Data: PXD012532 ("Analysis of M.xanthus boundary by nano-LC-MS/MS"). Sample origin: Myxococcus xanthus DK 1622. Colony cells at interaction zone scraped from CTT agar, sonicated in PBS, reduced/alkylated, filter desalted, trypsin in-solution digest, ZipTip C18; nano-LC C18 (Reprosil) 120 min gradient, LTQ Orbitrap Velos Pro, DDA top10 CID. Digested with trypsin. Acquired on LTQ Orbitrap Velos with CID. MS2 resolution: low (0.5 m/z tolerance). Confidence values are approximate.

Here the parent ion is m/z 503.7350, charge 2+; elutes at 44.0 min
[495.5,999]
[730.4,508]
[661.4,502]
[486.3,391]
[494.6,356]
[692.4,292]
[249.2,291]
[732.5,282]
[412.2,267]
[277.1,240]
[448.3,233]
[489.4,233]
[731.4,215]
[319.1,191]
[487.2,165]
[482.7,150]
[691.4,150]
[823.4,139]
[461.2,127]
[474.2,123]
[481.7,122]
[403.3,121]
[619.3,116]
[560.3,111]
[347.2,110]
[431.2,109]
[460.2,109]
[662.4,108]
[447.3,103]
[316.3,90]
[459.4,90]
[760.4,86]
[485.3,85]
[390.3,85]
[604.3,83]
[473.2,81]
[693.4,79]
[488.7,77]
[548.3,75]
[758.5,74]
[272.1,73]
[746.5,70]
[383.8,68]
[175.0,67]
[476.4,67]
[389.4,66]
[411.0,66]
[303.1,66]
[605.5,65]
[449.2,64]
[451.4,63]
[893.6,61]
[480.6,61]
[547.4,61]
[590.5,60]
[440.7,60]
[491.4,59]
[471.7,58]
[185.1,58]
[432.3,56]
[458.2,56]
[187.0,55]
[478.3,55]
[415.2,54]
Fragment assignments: 175.0 = y1+ +R, 448.3 = y3+ +C[+57.0215]L, 547.4 = y4+ +V, 604.3 = y5+ +G, 691.4 = y6+ +S, 411.0 = y7++ +E, 187.0 = b2+ +DA, 316.3 = b3+ +E, 403.3 = b4+ +S, 460.2 = b5+ +G, 431.2 = y3-NH3+, 494.6 = parent-H2O++, 449.2 = y3+ iso1
Proposed peptide: DAESGVC[+57.0215]LR (high, 98%)
PTMs: carbamidomethylation on C7; Molecular formula: C39H67N13O16S; Monoisotopic mass: 1005.4549 Da; Error: +0.5 ppm; Share of listed intensity explained: 17%; Bond coverage: 6 of 8; Source protein: histidine kinase (MXAN_0461, Q1DF42); Protein positions: 154-162; Order not shown by the fragments: D1-A2, C7-L8